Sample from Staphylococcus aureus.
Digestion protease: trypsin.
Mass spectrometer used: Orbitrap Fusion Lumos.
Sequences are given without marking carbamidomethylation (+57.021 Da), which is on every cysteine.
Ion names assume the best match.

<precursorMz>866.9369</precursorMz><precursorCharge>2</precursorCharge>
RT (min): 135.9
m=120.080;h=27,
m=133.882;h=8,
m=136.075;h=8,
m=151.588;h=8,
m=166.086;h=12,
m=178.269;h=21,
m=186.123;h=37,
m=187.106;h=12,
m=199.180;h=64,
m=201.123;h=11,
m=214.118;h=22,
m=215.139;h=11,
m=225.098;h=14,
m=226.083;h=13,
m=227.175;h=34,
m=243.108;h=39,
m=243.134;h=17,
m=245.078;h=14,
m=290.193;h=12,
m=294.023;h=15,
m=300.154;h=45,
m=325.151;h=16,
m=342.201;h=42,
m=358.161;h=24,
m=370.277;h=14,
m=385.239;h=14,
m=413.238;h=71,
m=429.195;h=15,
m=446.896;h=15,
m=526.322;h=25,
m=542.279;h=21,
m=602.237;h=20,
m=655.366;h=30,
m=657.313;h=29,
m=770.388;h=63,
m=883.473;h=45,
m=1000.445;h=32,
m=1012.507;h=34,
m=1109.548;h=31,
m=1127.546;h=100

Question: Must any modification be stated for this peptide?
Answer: None to report.

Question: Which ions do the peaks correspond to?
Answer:
- Imm-F, 120.080
- y1, 166.086
- int(NV-28), 186.123
- a2, 199.180
- int(NV), 214.118
- int(LE-28), 215.139
- b2, 227.175
- int(QN), 243.108
- int(LE), 243.134
- int(ED), 245.078
- int(IDA), 300.154
- b3, 342.201
- int(LED), 358.161
- b4, 413.238
- int(DALE), 429.195
- b5, 526.322
- b6, 655.366
- b7, 770.388
- b8, 883.473
- b9, 1012.507
- b10, 1127.546

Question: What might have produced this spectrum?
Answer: LIDALEDLEDVQNVF
Probability correct: 99%
Lower-ranked matches: none found

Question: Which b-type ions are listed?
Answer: b2, b3, b4, b5, b6, b7, b8, b9 and b10.

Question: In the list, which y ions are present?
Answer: y1.

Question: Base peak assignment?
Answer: The ion at m/z 1127.546 is b10, corresponding to the first 10 residues (LIDALEDLED), charge 1+.